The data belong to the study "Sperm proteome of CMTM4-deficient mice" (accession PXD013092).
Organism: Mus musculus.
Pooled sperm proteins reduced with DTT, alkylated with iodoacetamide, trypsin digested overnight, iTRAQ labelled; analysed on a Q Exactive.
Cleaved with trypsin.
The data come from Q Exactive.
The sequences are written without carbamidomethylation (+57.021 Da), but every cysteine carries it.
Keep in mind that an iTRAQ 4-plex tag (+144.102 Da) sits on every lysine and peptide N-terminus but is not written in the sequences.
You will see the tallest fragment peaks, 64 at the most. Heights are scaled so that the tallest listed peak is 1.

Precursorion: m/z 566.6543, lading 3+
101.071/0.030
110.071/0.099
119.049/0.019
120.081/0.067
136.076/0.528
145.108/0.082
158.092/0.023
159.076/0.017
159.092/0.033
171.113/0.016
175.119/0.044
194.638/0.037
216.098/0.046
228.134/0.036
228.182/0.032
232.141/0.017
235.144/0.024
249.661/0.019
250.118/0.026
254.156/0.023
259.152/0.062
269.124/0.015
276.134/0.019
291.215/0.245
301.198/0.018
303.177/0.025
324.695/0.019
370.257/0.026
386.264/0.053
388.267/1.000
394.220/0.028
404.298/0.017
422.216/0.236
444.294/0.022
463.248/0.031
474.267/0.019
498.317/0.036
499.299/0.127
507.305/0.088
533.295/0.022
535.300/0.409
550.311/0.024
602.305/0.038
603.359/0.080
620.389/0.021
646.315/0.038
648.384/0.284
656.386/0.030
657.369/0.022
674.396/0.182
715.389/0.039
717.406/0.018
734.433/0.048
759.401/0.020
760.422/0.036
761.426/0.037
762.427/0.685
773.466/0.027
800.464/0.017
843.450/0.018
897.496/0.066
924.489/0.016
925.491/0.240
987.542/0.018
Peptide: NYILNYVASQPK, probability 99%
Mods: only the fixed ones | Molecular formula: C73[13C]6H124N18[15N]2O21 | Theoretical neutral mass: 1696.9392 Da | Matched intensity: 83% | Measured neutral mass: 1696.941 Da | Residues whose order the peaks leave open: S9-Q10
Matched peaks: 388.267: y2 | 762.427: b5 | 136.076: imm(Y) | 535.300: b3 | 648.384: b4 | 291.215: y1 | 925.491: b6 | 422.216: b2 | 674.396: y5 | 499.299: y3-NH3 | 507.305: a3 | 145.108: tag ion | 603.359: y4 | 897.496: a6 | 259.152: b1 | 734.433: a5 | 216.098: internal-SQ | 194.638: y2 2+ | 228.134: internal-LN | 498.317: y3-H2O | 101.071: imm(Q) | 656.386: y5-H2O | 394.220: a2 | 773.466: y6 | 370.257: y2-H2O | 657.369: y5-NH3 | 620.389: a4 | 159.076: internal-AS | 171.113: internal-VA